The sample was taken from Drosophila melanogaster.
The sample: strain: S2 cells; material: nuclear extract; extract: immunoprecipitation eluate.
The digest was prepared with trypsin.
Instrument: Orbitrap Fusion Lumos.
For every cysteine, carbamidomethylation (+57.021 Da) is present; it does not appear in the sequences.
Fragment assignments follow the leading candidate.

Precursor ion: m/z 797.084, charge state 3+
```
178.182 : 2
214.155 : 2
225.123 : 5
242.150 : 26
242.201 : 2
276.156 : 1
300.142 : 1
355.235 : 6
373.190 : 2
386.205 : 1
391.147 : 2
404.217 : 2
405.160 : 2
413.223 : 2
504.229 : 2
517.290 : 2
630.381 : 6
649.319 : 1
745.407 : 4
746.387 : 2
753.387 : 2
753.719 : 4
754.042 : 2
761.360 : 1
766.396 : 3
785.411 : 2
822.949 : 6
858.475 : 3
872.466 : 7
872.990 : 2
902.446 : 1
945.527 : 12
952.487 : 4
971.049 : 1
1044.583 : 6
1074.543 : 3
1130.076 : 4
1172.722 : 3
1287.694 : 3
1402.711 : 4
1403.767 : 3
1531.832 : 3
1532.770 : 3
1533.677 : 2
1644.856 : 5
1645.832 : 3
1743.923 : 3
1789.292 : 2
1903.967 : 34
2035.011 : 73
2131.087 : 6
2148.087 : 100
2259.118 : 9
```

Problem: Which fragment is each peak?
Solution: {"276.156": "y2", "404.217": "y3", "517.290": "y4", "630.381": "y5", "745.407": "y6", "945.527": "y8", "1044.583": "y9", "1287.694": "y11", "766.396": "y13++", "822.949": "y14++", "1743.923": "y15", "872.466": "y15++", "1903.967": "y16", "952.487": "y16++", "2035.011": "y17", "2148.087": "y18", "1074.543": "y18++", "242.150": "b2", "355.235": "b3", "1644.856": "b14", "386.205": "y3-H2O", "2131.087": "y18-NH3", "2259.118": "y19-NH3", "1130.076": "y19-NH3++", "225.123": "b2-NH3", "214.155": "a2", "373.190": "QIM internal", "391.147": "MCV internal", "405.160": "IMC internal", "504.229": "IMCV internal"}

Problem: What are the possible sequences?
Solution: LQIMCVIEDDKVSIDLLQEK
Posterior probability: 99%
Runners-up: -

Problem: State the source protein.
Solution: Probable elongation factor 1-beta (eEF1beta, O96827), residues 184 to 203.

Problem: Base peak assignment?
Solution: m/z 2148.087 is labelled y18, which refers to the last 18 residues (IMCVIEDDKVSIDLLQEK), charge 1+.